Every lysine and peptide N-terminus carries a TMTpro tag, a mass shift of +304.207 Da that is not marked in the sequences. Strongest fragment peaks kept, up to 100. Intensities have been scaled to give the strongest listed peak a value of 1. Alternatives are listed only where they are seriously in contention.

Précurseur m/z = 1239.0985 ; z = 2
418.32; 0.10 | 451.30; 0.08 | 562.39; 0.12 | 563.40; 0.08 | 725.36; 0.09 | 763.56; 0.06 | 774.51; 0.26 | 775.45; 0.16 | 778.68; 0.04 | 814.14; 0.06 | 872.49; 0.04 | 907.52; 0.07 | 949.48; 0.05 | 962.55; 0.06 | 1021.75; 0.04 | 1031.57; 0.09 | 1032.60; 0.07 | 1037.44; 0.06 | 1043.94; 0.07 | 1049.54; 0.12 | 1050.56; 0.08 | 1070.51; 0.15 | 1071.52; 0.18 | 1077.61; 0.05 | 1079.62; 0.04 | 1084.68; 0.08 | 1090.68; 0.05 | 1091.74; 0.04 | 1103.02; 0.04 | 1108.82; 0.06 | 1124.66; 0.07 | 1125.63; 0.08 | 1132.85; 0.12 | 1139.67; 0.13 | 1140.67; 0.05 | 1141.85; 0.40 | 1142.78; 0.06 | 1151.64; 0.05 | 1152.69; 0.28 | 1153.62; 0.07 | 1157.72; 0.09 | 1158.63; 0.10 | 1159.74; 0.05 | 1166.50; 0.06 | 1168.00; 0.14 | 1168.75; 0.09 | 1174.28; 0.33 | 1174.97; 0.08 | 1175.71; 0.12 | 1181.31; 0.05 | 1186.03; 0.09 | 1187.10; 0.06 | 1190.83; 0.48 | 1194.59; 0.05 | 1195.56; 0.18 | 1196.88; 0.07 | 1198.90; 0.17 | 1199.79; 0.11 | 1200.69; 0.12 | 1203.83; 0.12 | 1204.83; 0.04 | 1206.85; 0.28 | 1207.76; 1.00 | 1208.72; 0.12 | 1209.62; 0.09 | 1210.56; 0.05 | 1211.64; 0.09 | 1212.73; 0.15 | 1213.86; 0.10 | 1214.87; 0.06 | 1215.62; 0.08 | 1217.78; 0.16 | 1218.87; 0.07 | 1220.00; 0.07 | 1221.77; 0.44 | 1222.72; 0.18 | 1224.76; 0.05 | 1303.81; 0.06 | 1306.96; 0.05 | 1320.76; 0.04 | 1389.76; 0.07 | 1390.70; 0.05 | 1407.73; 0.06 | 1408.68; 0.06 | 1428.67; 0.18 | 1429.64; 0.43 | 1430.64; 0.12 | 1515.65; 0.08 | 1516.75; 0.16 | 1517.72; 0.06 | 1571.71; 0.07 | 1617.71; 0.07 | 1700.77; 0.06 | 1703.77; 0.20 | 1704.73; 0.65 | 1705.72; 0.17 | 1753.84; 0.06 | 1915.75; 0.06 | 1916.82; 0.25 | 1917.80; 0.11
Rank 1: LGSPDSTSPSSSPTFWNYSR - 0.90
Intensity explained: 20% | Neutral mass: 2476.182 Da | Order not shown by the fragments: G2-S3, P4-D5, S6-T7, P9-S11, P13-T14, W16-R20
Peak identities: b1 (418.32) | b3 (562.39) | y5 (725.36) | b5 (774.51) | b5 13C (775.45) | y6 (872.49) | b7 (962.55) | b8-H2O (1031.57) | b8-H2O 13C (1032.60) | b8 (1049.54) | b8 13C (1050.56) | y8 (1070.51) | y9-H2O (1139.67) | y9-H2O 13C (1140.67) | y9 (1157.72) | b10-H2O (1215.62) | b11 (1320.76) | b12-H2O (1389.76) | b12-H2O 13C (1390.70) | b12 (1407.73) | b12 13C (1408.68) | y12 (1428.67) | y13 (1515.65) | y15 (1703.77) | y17 (1915.75)

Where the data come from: This sample is of Homo sapiens origin. The sample: strain: HEK293T; material: cultured cells; extract: AHA-labelled newly synthesized proteins, streptavidin enrichment. The protease used was trypsin. The instrument was Orbitrap Fusion Lumos, and the fragmentation method was CID. Low-resolution MS/MS; allow 0.5 m/z on fragment masses.